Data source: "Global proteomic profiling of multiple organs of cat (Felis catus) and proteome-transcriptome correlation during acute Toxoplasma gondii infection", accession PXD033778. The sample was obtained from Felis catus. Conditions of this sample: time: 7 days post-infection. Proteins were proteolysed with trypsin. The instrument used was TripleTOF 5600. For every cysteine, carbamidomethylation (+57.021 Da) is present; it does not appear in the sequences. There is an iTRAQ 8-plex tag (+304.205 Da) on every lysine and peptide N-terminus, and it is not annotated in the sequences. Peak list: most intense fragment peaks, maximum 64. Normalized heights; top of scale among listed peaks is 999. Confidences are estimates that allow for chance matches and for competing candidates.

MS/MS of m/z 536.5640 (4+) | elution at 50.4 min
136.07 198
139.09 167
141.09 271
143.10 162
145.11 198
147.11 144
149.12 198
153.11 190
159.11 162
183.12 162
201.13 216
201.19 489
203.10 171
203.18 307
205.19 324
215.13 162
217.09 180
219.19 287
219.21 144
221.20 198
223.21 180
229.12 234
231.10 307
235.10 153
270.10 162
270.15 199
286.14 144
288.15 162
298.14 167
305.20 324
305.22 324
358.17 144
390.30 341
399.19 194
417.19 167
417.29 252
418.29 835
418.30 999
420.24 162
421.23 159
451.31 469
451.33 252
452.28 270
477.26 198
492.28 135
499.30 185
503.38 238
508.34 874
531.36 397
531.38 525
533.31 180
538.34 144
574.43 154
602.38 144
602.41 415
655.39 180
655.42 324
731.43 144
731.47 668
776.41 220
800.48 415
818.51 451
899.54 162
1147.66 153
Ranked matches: {"LLAESVTEVEIFGK": "firm, 99%"}
Calculated monoisotopic mass: 2142.2397 Da | Cleavages seen: 9 of 13 | Protein match: AAA+ ATPase domain-containing protein (DYNC1H1, A0ABI7XU61) | Position in protein: 1716-1729 | Species: Felis catus | Measured neutral mass: 2142.227 Da | Residues whose order the peaks leave open: V6-E8, V9-I11
Fragment ions: a1 = 390.30; b1 = 418.30; y1 = 451.31; a2 = 503.38; y2 = 508.34; b2 = 531.38; a3 = 574.43; b3 = 602.41; y3 = 655.42; b4 = 731.47; b5-18 = 800.48; b5 = 818.51; b6-18 = 899.54; b8 = 1147.66